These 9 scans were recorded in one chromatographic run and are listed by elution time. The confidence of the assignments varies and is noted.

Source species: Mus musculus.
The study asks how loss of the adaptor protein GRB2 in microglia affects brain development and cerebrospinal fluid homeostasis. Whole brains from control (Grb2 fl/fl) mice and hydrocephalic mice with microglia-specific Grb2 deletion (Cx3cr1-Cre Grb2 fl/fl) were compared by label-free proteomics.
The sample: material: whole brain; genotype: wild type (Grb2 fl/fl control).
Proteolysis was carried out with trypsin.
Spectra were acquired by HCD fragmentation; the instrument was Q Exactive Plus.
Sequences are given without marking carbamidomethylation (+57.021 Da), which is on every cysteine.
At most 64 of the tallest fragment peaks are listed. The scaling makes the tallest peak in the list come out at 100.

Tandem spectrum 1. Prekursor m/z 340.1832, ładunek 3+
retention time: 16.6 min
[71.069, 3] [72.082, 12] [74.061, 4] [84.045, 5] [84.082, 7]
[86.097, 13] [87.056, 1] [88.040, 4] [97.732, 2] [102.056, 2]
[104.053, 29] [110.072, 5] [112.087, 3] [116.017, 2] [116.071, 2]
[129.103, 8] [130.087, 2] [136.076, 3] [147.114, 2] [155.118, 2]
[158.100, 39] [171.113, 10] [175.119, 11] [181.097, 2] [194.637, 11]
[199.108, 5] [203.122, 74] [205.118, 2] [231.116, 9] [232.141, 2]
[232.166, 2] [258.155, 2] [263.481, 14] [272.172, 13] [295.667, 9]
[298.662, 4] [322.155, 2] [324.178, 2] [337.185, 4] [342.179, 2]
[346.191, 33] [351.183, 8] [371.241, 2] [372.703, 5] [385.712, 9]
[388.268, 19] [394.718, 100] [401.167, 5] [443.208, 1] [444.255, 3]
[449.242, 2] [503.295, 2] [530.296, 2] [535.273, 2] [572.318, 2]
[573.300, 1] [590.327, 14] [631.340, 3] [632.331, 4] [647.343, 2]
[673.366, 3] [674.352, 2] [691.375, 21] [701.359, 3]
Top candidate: MVAALQSGNK - 0.30 / MARKWNGR - 0.20
The evidence is split between these peptides.
What each peak is for the first candidate: y1 147.114, y1++ 74.061, y8++ 394.718, y8+++ 263.481, y9++ 444.255, b2 231.116, b7 701.359, y1-H2O 129.103, y1-NH3 130.087, y8-H2O++ 385.712, a2 203.122, internal VA 171.113, immonium V 72.082, immonium Q-NH3 84.045, immonium K-NH3 84.082, immonium L/I 86.097, immonium N 87.056, immonium M 104.053

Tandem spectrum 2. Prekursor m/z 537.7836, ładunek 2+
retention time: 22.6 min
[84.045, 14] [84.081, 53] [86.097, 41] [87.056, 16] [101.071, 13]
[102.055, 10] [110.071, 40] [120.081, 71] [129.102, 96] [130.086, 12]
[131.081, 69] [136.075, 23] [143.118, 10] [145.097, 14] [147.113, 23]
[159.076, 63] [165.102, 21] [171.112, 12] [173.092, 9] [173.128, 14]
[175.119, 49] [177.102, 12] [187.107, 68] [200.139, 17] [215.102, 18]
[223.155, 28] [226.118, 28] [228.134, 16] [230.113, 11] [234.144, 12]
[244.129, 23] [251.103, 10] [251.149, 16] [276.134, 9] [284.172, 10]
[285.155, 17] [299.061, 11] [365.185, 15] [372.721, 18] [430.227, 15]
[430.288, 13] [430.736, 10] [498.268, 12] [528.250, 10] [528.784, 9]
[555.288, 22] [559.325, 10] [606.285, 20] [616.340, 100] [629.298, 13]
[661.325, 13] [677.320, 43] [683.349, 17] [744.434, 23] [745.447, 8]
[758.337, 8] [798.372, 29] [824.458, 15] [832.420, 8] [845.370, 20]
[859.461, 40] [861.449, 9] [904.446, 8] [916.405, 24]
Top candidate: DVDKGELAAR at M+1 - 0.80
What each peak is: y1 175.119, y6 616.340, y7 744.434, y7++ 372.721, y8 859.461, b2 215.102, a2 187.107, immonium E-H2O 84.045, immonium K-NH3 84.081, immonium L/I 86.097, immonium E 102.055
Apparently also in the isolation window: SAASETYMSK [z=2] - y1 147.113, b2 159.076, b3 230.113, y2 234.144, y3 365.185, y4 528.250, y5 629.298, y6 758.337, y7 845.370, y8 916.405

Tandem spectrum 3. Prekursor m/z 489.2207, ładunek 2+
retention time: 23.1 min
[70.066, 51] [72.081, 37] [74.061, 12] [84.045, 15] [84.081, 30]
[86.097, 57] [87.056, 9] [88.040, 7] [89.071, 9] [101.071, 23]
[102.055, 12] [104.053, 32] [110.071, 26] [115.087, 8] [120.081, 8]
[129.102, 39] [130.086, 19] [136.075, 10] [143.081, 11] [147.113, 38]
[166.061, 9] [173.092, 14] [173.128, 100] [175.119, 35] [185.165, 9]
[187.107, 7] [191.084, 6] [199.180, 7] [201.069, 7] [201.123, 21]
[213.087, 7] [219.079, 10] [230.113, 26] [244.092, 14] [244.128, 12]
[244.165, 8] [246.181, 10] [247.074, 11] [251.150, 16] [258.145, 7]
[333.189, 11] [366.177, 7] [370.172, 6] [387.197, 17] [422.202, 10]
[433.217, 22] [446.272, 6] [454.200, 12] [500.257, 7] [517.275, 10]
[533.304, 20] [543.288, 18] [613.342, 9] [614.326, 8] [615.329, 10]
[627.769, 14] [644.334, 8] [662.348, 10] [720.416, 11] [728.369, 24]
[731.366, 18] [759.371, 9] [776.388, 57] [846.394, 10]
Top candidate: MDSTGVPDR - 0.99
What each peak is: y1 175.119, y3 387.197, y5 543.288, y6 644.334, y7 731.366, y8 846.394, b2 247.074, y3-NH3 370.172, a2 219.079, internal TGV 258.145, immonium P 70.066, immonium V 72.081, immonium T 74.061, immonium D 88.040, immonium M 104.053

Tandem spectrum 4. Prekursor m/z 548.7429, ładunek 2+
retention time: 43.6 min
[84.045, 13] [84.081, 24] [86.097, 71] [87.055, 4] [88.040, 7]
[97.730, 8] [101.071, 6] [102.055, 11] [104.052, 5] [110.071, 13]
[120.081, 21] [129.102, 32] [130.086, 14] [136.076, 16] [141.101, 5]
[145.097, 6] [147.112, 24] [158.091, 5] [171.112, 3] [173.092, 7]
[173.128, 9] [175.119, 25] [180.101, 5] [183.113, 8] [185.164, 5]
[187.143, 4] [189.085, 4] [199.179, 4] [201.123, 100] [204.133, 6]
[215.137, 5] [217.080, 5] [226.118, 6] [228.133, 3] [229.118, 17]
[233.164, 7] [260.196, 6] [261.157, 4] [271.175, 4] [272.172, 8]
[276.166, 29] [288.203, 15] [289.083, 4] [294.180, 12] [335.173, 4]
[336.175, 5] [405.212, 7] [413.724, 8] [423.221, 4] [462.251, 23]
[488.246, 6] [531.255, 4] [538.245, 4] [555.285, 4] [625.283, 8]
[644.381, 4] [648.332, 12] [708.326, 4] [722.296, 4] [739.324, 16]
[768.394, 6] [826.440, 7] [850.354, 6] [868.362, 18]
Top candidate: DLENSDEFK - 0.99
What each peak is: y1 147.112, y2 294.180, y3 423.221, y4 538.245, y5 625.283, y6 739.324, y7 868.362, b2 229.118, y1-H2O 129.102, y1-NH3 130.086, y3-H2O 405.212, y6-NH3 722.296, y7-H2O 850.354, a1 88.040, a2 201.123, immonium E-H2O 84.045, immonium K-NH3 84.081, immonium L/I 86.097, immonium N 87.055, immonium E 102.055, immonium F 120.081

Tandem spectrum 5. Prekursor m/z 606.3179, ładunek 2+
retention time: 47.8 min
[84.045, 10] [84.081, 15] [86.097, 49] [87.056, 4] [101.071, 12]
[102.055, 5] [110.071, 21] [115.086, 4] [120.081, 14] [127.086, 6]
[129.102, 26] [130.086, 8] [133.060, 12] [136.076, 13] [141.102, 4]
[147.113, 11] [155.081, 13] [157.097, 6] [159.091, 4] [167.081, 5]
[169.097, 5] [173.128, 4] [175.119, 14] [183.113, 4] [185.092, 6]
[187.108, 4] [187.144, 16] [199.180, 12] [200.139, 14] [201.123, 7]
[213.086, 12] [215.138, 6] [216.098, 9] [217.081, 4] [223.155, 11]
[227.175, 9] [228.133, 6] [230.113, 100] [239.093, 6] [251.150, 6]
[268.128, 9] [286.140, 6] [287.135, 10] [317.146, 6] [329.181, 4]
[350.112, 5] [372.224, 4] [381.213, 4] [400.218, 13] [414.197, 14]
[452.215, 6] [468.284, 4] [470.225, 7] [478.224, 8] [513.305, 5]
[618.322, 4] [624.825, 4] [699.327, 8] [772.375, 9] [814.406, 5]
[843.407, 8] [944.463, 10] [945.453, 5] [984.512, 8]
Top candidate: GPLTACSGPPVR - 0.80
What each peak is: y1 175.119, y4 468.284, y7 772.375, y8 843.407, y9 944.463, b2 155.081, a2 127.086, immonium L/I 86.097

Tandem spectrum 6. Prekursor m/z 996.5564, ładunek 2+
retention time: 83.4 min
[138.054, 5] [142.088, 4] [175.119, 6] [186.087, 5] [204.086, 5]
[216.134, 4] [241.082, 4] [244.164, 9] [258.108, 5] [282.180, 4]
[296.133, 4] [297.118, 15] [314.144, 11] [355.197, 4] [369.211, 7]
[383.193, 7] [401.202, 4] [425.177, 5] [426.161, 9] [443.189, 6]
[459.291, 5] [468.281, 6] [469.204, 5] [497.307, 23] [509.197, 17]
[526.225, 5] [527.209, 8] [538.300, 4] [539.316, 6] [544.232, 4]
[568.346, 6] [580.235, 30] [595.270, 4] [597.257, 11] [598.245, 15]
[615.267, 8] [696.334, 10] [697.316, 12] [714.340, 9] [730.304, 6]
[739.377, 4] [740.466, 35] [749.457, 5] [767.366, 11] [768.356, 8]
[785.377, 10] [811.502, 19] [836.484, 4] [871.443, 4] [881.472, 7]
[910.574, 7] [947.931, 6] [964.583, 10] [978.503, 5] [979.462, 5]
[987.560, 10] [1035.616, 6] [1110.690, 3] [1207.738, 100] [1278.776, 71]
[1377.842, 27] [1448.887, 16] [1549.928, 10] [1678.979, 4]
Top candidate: QGQETAVAPSLVAPALSKPK - 0.99
What each peak is: y2 244.164, y4 459.291, y7 740.466, y8 811.502, y9 910.574, y11 1110.690, y12 1207.738, y13 1278.776, y14 1377.842, y15 1448.887, y16 1549.928, y17 1678.979, b2 186.087, b3 314.144, b4 443.189, b5 544.232, b6 615.267, b7 714.340, b8 785.377, b3-H2O 296.133, b3-NH3 297.118, b4-H2O 425.177, b4-NH3 426.161, b5-H2O 526.225, b5-NH3 527.209, b6-H2O 597.257, b6-NH3 598.245, b7-H2O 696.334, b7-NH3 697.316, b8-H2O 767.366, b8-NH3 768.356, precursor-H2O++ 987.560, internal SK 216.134, internal QE 258.108, internal PAL 282.180, internal VAPS 355.197, internal APSL 369.211, internal ETAV 401.202, internal PSLVA 468.281, internal PALSK 497.307

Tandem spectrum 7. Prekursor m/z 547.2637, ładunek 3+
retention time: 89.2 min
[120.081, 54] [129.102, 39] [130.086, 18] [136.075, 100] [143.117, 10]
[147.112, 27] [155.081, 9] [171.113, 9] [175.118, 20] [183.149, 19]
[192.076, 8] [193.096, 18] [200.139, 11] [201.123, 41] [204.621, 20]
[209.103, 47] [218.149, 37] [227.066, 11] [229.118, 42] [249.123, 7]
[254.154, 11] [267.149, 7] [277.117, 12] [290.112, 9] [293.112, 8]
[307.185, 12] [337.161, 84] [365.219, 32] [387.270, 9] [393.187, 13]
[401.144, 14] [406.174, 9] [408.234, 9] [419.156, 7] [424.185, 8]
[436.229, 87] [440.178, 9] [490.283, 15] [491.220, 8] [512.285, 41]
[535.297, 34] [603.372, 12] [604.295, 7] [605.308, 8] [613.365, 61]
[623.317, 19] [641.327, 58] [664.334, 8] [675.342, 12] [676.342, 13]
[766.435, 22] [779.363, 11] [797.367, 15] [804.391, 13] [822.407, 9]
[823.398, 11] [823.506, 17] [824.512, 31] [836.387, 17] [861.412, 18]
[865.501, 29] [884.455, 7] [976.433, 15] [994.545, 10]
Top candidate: AHQVVEDGYEFFAK - 0.99
What each peak is: y1 147.112, y2 218.149, y3 365.219, y4 512.285, y5 641.327, y6 804.391, y7 861.412, y8 976.433, b2 209.103, b3 337.161, b4 436.229, b5 535.297, b6 664.334, b7 779.363, b8 836.387, y1-H2O 129.102, y1-NH3 130.086, y2-H2O 200.139, y2-NH3 201.123, y5-H2O 623.317, b9-H2O++ 491.220, a4 408.234, internal VE 229.118, internal EF-CO 249.123, internal EF 277.117, internal YE 293.112, internal EFF-H2O 406.174, internal EFF 424.185, internal YEF 440.178, immonium F 120.081, immonium Y 136.075

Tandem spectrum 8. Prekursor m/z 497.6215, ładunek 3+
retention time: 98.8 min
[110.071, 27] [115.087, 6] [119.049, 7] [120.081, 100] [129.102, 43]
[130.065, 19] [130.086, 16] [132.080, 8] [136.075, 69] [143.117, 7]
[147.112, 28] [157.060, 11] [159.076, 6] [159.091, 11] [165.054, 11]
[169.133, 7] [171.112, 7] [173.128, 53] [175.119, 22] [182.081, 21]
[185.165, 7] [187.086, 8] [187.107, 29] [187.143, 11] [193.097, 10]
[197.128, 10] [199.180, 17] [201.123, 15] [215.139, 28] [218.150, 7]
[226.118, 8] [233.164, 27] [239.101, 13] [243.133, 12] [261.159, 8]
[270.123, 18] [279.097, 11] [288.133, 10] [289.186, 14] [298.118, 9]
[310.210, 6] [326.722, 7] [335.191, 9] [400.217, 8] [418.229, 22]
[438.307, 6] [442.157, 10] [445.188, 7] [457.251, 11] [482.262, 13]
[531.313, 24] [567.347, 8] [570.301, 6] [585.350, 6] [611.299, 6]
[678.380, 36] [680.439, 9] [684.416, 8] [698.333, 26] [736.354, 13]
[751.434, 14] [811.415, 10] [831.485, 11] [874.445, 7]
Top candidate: LEKPVLLSEFSTK - 0.99
What each peak is: y1 147.112, y3 335.191, y4 482.262, y5 611.299, y6 698.333, y7 811.415, b2 243.133, b5 567.347, b6 680.439, y1-H2O 129.102, y1-NH3 130.086, a2 215.139, internal PVL 310.210, internal KPVL 438.307, immonium F 120.081

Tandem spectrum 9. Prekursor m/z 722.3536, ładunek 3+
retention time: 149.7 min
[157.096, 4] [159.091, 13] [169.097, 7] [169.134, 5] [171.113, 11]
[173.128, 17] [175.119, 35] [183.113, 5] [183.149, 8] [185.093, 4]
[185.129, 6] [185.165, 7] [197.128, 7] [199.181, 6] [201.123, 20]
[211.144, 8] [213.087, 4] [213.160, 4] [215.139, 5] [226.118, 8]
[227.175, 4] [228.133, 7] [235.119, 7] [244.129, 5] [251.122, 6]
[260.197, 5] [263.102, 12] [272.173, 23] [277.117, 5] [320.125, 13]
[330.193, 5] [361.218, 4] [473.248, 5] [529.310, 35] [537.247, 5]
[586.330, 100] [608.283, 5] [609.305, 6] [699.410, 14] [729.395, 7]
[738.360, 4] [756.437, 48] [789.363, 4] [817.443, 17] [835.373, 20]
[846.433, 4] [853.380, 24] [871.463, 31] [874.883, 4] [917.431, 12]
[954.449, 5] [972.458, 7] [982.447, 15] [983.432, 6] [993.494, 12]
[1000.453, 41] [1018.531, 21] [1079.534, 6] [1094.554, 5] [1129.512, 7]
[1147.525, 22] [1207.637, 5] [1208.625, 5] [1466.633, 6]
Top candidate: HPIFNEDFFFDGLGPASVR - 0.99
What each peak is: y1 175.119, y3 361.218, y5 529.310, y6 586.330, y7 699.410, y8 756.437, y9 871.463, y10 1018.531, b2 235.119, b6 738.360, b7 853.380, b8 1000.453, b9 1147.525, b12 1466.633, b3-H2O 330.193, b7-H2O 835.373, b8-H2O 982.447, b8-NH3 983.432, b9-H2O 1129.512, a8 972.458, internal PA 169.097, internal GL 171.113, internal PI-CO 183.149, internal PI 211.144, internal GPA 226.118, internal GLG 228.133, internal DF 263.102, internal FDG 320.125